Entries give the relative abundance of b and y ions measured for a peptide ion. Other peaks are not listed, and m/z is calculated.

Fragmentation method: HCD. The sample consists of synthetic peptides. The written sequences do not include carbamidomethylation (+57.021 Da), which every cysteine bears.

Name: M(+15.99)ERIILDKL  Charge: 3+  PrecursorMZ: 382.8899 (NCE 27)
#1 132.102 280 <y1>
#2 217.097 70 <b3^2>
#3 244.658 80 <y4^2>
#4 260.197 430 <y2>
#5 273.639 50 <b4^2>
#6 330.181 30 <b5^2>
#7 375.224 509 <y3>
#8 433.186 220 <b3>
#9 435.792 130 <y7^2>
#10 488.308 999 <y4>
#11 500.314 160 <y8^2>
#12 546.270 549 <b4>
#13 601.392 140 <y5>
#14 659.354 130 <b5>
#15 772.439 50 <b6>
#16 887.466 60 <b7>

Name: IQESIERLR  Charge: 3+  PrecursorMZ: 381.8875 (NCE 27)
#1 175.119 60 <y1>
#2 222.656 40 <y3^2>
#3 242.150 50 <b2>
#4 287.177 10 <y4^2>
#5 288.203 20 <y2>
#6 343.719 20 <y5^2>
#7 387.235 180 <y6^2>
#8 444.304 20 <y3>
#9 451.756 759 <y7^2>
#10 515.786 999 <y8^2>

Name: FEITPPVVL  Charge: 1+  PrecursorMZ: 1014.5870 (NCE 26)
#1 277.118 10 <b2>
#2 390.202 10 <b3>
#3 427.292 20 <y4>
#4 491.250 30 <b4>
#5 524.344 999 <y5>
#6 588.303 20 <b5>
#7 625.392 80 <y6>
#8 784.424 70 <b7>
#9 883.492 110 <b8>

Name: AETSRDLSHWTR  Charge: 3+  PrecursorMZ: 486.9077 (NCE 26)
#1 175.119 60 <y1>
#2 201.087 180 <b2>
#3 276.167 70 <y2>
#4 300.156 320 <y4^2>
#5 343.672 90 <y5^2>
#6 387.193 20 <b7^2>
#7 400.214 559 <y6^2>
#8 430.709 20 <b8^2>
#9 462.246 470 <y3>
#10 499.239 140 <b9^2>
#11 579.294 120 <y9^2>
#12 592.278 170 <b10^2>
#13 599.305 190 <y4>
#14 629.818 999 <y10^2>
#15 660.295 430 <b6>
#16 694.339 250 <y11^2>
#17 773.379 60 <b7>
#18 860.411 190 <b8>
#19 997.470 20 <b9>

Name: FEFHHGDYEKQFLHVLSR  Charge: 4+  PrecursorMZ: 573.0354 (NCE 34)
#1 175.119 420 <y1>
#2 242.154 60 <y6^3>
#3 262.151 170 <y2>
#4 277.118 549 <b2>
#5 306.185 440 <y5^2>
#6 362.727 60 <y6^2>
#7 375.235 679 <y3>
#8 376.561 60 <y9^3>
#9 435.680 100 <b7^2>
#10 436.261 50 <y7^2>
#11 473.930 210 <y11^3>
#12 474.303 899 <y4>
#13 500.290 150 <y8^2>
#14 517.212 60 <b8^2>
#15 531.279 140 <y13^3>
#16 561.246 100 <b4>
#17 576.965 539 <y14^3>
#18 581.733 40 <b9^2>
#19 605.946 70 <b14^3>
#20 611.362 999 <y5>
#21 622.652 380 <y15^3>
#22 628.859 90 <y10^2>
#23 645.781 60 <b10^2>
#24 671.674 490 <y16^3>
#25 698.305 60 <b5>
#26 709.810 70 <b11^2>
#27 710.391 160 <y11^2>
#28 714.689 190 <y17^3>
#29 724.446 430 <y6>
#30 767.904 100 <y12^2>
#31 796.415 460 <y13^2>
#32 864.944 669 <y14^2>
#33 870.353 140 <b7>
#34 871.515 490 <y7>
#35 908.416 50 <b14^2>
#36 999.573 280 <y8>
#37 1127.668 60 <y9>
#38 1162.459 110 <b9>

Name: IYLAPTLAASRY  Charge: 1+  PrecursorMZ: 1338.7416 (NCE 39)
#1 277.155 999 <b2>
#2 338.182 40 <y2>
#3 390.239 380 <b3>
#4 425.214 40 <y3>
#5 461.276 100 <b4>
#6 558.329 20 <b5>
#7 567.289 40 <y5>
#8 659.376 40 <b6>
#9 680.373 80 <y6>
#10 772.460 20 <b7>
#11 878.473 50 <y8>
#12 949.510 20 <y9>
#13 1062.594 20 <y10>
#14 1157.668 50 <b11>